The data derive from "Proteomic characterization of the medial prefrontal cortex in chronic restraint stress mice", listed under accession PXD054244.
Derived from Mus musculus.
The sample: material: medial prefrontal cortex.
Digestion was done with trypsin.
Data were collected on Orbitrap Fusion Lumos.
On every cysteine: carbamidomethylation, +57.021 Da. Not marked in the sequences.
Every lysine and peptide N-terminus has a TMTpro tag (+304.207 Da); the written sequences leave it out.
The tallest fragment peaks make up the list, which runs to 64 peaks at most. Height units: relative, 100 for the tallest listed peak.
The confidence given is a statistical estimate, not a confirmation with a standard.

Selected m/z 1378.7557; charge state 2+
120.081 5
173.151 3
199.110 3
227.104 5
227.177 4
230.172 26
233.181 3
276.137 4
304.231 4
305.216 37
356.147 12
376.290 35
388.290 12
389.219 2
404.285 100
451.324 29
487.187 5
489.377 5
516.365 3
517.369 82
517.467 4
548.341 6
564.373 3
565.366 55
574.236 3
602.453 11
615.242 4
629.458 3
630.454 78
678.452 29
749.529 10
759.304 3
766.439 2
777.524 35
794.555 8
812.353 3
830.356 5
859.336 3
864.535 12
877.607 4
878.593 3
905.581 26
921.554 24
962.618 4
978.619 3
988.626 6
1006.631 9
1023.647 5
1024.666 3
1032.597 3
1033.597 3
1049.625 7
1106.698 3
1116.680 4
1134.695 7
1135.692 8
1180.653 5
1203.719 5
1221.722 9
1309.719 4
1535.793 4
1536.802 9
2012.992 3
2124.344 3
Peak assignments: {"120.08": "immonium F", "199.11": "internal PE-CO", "227.10": "internal PE", "227.18": "internal LL", "276.14": "internal FQ", "305.22": "tag ion", "356.15": "internal PEE", "376.29": "a1", "389.22": "internal LFQ", "404.29": "b1", "451.32": "y1", "487.19": "internal PEEM", "489.38": "a2", "517.37": "b2", "548.34": "y2-NH3", "565.37": "y2", "602.45": "a3", "630.45": "b3", "678.45": "y3", "749.53": "a4", "777.52": "b4", "864.54": "y4", "905.58": "b5", "921.55": "y5", "988.63": "b6-H2O", "1006.63": "b6", "1106.70": "a7", "1116.68": "b7-H2O", "1134.70": "b7", "1135.69": "b7 M+1", "1180.65": "y7", "1203.72": "b8-H2O", "1221.72": "b8", "1535.79": "y10"}
Putative IDs: {"VLLFQTQSPEEMQGWINK": "very strong, 99%"}
Modifications: only the fixed ones; Formula: C113[13C]14H200N26[15N]4O35S; Share of listed intensity explained: 82%; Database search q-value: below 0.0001; Protein match: PH and SEC7 domain-containing protein 3 (Psd3, Q2PFD7); Organism: Mus musculus; Neutral mass: 2755.497 Da; Order taken from the database: P9-E11, M12-Q13